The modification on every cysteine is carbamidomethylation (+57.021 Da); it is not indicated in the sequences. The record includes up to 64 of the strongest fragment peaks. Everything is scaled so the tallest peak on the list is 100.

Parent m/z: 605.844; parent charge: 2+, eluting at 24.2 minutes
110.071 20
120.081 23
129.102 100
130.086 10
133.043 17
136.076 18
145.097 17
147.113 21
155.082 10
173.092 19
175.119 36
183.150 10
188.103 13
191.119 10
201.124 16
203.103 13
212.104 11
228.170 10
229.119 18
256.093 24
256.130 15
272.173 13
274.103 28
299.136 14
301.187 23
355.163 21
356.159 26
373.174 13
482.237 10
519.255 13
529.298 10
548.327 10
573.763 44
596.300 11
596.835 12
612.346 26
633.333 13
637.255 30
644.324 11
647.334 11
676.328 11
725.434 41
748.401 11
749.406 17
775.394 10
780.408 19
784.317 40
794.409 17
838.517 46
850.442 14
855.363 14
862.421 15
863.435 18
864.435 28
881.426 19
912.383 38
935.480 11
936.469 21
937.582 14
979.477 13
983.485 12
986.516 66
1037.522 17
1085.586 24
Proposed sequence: DGTVIIHTVQK
Confidence in the match: 98%
Elemental formula: C53H91N15O17 | Theoretical neutral mass: 1209.6717 Da | Explained intensity: 30% | Protein's organism: Mus musculus | Order taken from the database: G2-T3, H7-Q10
Peak assignments: 110.07 (Imm-H), 129.10 (y1-H2O), 130.09 (y1-NH3), 147.11 (y1), 256.09 (b3-H2O), 274.10 (b3), 355.16 (b4-H2O), 373.17 (b4), 548.33 (y10^2+), 596.84 (parent-H2O^2+), 612.35 (y5), 725.43 (y6), 838.52 (y7), 937.58 (y8)

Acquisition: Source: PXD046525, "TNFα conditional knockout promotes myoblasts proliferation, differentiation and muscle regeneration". Sample from Mus musculus. The sample: material: primary myoblasts; genotype: floxed control (Tnf flox); time: 2 days differentiation; extract: cytoplasmic protein fraction. The sample was digested using trypsin. The measurements used Orbitrap Exploris 480 as the mass spectrometer and HCD for fragmentation.